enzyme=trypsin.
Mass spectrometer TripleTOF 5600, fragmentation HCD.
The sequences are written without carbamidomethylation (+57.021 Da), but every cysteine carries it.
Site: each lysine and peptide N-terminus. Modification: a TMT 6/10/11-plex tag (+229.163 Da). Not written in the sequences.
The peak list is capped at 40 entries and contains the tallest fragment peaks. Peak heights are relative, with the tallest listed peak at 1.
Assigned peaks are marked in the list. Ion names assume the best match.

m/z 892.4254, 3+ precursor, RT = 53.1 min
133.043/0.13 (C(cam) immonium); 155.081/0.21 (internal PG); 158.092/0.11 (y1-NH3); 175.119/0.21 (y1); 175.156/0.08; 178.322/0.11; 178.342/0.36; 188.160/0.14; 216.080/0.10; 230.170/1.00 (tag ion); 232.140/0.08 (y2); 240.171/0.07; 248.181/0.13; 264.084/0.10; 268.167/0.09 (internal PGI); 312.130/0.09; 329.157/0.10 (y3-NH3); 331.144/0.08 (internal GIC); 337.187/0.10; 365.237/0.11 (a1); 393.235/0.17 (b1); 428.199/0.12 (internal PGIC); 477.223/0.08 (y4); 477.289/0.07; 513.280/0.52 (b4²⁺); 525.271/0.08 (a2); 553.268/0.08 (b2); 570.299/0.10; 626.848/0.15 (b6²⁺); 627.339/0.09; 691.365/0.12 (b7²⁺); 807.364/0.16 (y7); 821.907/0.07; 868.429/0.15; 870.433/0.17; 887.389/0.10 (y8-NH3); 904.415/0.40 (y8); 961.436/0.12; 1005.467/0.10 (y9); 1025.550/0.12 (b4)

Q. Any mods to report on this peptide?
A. No, none.

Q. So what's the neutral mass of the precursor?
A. Neutral mass: 2674.254 Da; formula: (m/z − 1.00728) × 3.

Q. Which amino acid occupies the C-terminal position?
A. Arginine, symbol R.

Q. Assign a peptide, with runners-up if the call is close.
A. {"YCKDINECETPGICMNGR": "almost certain"}

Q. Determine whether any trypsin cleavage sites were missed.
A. The number of missed sites is 1: after K3.

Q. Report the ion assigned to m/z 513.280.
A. m/z 513.280 is labelled b4²⁺, which refers to the first 4 residues (YCKD), charge 2+.

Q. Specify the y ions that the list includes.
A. y1, y2, y4, y7, y8 and y9.